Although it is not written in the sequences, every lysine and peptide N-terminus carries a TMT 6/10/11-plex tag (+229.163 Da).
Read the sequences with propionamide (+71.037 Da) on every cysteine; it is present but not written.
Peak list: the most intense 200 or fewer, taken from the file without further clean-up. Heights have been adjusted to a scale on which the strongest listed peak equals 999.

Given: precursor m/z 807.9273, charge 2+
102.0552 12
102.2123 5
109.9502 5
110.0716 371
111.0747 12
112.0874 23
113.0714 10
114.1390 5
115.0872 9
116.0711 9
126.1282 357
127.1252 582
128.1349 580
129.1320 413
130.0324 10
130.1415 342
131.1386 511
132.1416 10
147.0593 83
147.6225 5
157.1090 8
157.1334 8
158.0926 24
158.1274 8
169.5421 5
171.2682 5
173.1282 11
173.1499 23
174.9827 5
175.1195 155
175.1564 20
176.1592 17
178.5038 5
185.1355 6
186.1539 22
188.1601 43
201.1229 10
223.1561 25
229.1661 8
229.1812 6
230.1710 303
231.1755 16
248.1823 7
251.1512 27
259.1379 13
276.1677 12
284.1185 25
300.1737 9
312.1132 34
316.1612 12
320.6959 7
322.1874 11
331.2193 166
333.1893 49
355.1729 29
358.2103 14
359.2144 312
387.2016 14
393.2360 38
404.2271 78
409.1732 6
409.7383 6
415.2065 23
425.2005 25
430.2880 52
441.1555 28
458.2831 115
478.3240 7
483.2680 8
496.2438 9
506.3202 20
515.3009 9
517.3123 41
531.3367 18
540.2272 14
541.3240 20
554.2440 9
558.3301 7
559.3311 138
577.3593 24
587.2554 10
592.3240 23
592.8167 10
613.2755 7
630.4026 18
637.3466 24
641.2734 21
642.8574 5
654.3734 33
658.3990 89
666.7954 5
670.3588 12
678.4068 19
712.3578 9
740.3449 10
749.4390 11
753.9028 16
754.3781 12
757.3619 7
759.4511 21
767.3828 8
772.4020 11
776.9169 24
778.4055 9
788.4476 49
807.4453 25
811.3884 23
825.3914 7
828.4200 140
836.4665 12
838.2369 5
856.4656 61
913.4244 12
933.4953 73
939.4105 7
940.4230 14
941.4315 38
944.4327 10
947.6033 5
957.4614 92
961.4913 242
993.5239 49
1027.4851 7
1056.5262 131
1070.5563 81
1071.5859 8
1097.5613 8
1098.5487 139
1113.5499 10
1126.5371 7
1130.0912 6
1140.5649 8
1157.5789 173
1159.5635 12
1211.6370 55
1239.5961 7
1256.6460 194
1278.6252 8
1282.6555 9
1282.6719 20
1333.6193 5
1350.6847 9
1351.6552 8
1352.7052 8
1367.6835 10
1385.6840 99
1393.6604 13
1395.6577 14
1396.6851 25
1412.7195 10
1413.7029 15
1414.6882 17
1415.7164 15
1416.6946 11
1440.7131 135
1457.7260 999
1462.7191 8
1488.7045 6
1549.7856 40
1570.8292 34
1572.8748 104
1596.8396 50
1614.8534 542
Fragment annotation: 175.12 y1; 276.17 y2; 333.19 y3; 404.23 y4; 517.31 y5; 654.37 y6; 828.42 y7; 957.46 y8; 1056.53 y9; 1157.58 y10; 1256.65 y11; 359.21 b1; 458.28 b2; 559.33 b3; 658.40 b4; 961.49 b6; 1098.55 b7; 1211.64 b8; 1282.67 b9; 157.11 y1-H2O; 158.09 y1-NH3; 259.14 y2-NH3; 316.16 y3-NH3; 387.20 y4-NH3; 637.35 y6-NH3; 811.39 y7-NH3; 541.32 b3-H2O; 331.22 a1; 430.29 a2; 531.34 a3; 630.40 a4; 933.50 a6; 1070.56 a7; 1614.85 parent; 173.13 VT-CO internal; 201.12 VT internal; 223.16 HI-CO internal; 251.15 HI internal; 284.12 CH-CO internal; 312.11 CH internal; 322.19 HIA internal; 425.20 CHI internal; 441.16 ECH internal; 540.23 VECH internal; 554.24 ECHI internal; 102.06 imm E; 110.07 imm H; 112.09 imm R-NH3; 230.17 intact tag; 126.13 reporter; 127.13 reporter; 128.13 reporter; 129.13 reporter; 130.14 reporter; 131.14 reporter; 111.07 imm H M+1; 132.14 reporter M+1; 231.18 intact tag M+1
Sequence: EVTVECHIAGTR - confident, 99%
PTMs: only the fixed ones
Chemical formula: C65[13C]4H116N19[15N]O22S
Precursor error: +0.1 ppm
Bonds covered: 11 of 11
Protein: Sodium/potassium-transporting ATPase subunit beta-3 (Atp1b3, P97370)
Position in protein: 244-255
Measured neutral mass: 1613.840 Da
Residues whose order the peaks leave open: none

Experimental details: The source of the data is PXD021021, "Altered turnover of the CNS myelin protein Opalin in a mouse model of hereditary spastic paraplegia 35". Source organism: Mus musculus. Experimental condition: material: brain myelin; mixed conditions: wild type and FA2H knockout at 6, 13 and 17 months. Proteolysis was carried out with trypsin. Spectrometer: LTQ Orbitrap Velos. Note that fragments of known charge are reported as if singly charged.